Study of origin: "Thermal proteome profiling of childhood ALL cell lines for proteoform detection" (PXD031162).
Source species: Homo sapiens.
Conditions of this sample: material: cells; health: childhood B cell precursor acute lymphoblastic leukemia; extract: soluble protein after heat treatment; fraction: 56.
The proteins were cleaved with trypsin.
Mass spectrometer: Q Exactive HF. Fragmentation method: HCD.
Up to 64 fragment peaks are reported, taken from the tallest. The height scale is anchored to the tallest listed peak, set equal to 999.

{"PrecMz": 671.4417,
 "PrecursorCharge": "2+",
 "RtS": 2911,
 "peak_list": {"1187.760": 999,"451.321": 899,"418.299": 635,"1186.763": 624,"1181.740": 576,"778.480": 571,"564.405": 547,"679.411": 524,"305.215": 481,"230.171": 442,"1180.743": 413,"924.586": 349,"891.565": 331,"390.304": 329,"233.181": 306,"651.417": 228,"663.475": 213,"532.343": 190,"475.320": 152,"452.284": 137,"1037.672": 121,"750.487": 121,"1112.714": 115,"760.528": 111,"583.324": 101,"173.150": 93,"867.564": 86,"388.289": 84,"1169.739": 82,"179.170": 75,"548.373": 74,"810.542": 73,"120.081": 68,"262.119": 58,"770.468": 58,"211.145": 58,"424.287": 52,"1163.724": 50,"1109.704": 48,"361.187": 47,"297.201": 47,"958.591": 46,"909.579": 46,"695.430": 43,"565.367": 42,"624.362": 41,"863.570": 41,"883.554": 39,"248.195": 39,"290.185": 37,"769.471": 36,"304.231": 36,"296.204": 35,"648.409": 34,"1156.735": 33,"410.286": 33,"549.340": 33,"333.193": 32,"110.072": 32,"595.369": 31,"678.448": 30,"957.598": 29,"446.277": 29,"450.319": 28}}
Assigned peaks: 451.321: y1 +K(+304.21), 564.405: y2 +L, 663.475: y3 +V, 810.542: y4 +F, 867.564: y5 +G, 924.586: y6 +G, 418.299: b1 +(+304.21)-L, 475.320: b2 +G, 532.343: b3 +G, 679.411: b4 +F, 778.480: b5 +V, 891.565: b6 +L, 390.304: a1, 651.417: a4, 750.487: a5, 863.570: a6, 262.119: int. GGF, 361.187: int. GGFV, 120.081: immonium F, 305.215: tag ion
Putative peptide: (+304.21)-LGGFVLK(+304.21) (0.98)
Mods: a TMTpro tag on the N-terminus and a TMTpro tag on K7; Calculated mass: 1340.8677 Da; Share of listed intensity explained: 52%; Source protein: Sacsin (SACS, Q9NZJ4); Location: 847-853; Protein's organism: Homo sapiens